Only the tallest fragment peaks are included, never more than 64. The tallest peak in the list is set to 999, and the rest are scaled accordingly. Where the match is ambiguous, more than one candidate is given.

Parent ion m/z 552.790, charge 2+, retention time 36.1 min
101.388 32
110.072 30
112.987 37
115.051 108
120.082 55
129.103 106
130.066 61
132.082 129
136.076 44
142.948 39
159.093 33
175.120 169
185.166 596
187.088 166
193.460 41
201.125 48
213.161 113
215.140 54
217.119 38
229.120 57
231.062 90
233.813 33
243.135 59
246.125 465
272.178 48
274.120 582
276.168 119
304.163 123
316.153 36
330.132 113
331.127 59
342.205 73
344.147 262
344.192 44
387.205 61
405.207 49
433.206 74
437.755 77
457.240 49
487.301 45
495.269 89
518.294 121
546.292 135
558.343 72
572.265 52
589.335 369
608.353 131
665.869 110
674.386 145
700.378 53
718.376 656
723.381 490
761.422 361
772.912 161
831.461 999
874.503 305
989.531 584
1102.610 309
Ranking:
- SWLEALETR - almost certain
Formula: C49H77N13O16
Residues the ladder does not order: S1-W2
Peak annotations:
101.388 32 none
110.072 30 none
112.987 37 none
115.051 108 none
120.082 55 none
129.103 106 none
130.066 61 none
132.082 129 none
136.076 44 none
142.948 39 none
159.093 33 imm(W)
175.120 169 y1+
185.166 596 none
187.088 166 none
193.460 41 none
201.125 48 none
213.161 113 none
215.140 54 none
217.119 38 none
229.120 57 none
231.062 90 none
233.813 33 none
243.135 59 none
246.125 465 a2+
272.178 48 none
274.120 582 b2+
276.168 119 y2+
304.163 123 none
316.153 36 none
330.132 113 none
331.127 59 none
342.205 73 none
344.147 262 none
344.192 44 none
387.205 61 b3+
405.207 49 y3+
433.206 74 none
437.755 77 none
457.240 49 none
487.301 45 none
495.269 89 none
518.294 121 y4+
546.292 135 none
558.343 72 none
572.265 52 none
589.335 369 y5+
608.353 131 none
665.869 110 none
674.386 145 none
700.378 53 none
718.376 656 y6+
723.381 490 none
761.422 361 none
772.912 161 none
831.461 999 y7+
874.503 305 none
989.531 584 none
1102.610 309 none

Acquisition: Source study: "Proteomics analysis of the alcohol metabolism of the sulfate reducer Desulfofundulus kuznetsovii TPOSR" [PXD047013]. Sample from Desulfofundulus sp. TPOSR. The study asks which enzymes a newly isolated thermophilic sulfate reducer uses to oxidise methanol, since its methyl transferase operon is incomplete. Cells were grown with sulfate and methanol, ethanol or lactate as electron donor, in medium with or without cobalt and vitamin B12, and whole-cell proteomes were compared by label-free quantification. Experimental condition: strain: TPOSR (DSM 110707); genome: GCF_011393055.1; material: cells; treatment: lactate (20 mM) as electron donor; time: mid-exponential phase. The proteins were cleaved with trypsin. MS2 spectra: HCD, acquired on Orbitrap Exploris 480.